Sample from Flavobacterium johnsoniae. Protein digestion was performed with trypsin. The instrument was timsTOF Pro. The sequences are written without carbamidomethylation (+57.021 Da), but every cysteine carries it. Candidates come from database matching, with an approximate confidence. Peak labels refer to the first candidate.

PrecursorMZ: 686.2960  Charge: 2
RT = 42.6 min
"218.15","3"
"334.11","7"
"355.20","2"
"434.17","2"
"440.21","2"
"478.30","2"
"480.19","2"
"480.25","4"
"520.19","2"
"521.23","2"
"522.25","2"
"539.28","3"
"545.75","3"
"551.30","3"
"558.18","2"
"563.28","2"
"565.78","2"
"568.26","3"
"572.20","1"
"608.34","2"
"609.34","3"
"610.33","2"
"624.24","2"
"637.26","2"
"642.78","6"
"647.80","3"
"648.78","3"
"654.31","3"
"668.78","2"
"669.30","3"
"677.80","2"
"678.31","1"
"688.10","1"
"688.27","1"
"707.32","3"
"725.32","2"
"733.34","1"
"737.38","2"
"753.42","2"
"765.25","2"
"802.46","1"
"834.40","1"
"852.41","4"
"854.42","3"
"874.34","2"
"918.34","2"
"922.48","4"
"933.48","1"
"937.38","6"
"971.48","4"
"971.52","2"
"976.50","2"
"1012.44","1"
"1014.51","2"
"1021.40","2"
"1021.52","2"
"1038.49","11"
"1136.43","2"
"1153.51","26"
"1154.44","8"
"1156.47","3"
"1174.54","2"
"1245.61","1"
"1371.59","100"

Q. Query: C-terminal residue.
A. Lysine (K).

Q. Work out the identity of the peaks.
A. 218.15 = y2, 334.11 = b3, 480.25 = y4, 608.34 = y5, 642.78 = y10^2+, 737.38 = y6, 834.40 = y7-18, 852.41 = y7, 874.34 = b7-18, 1021.40 = b8-18, 1038.49 = y8, 1136.43 = b9-18, 1153.51 = y9, 1154.44 = b9, 1371.59 = precursor

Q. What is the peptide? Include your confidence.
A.
- SMDWDEKFDAK: 99%

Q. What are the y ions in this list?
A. y2, y4, y5, y6, y7, y8, y9 and y10.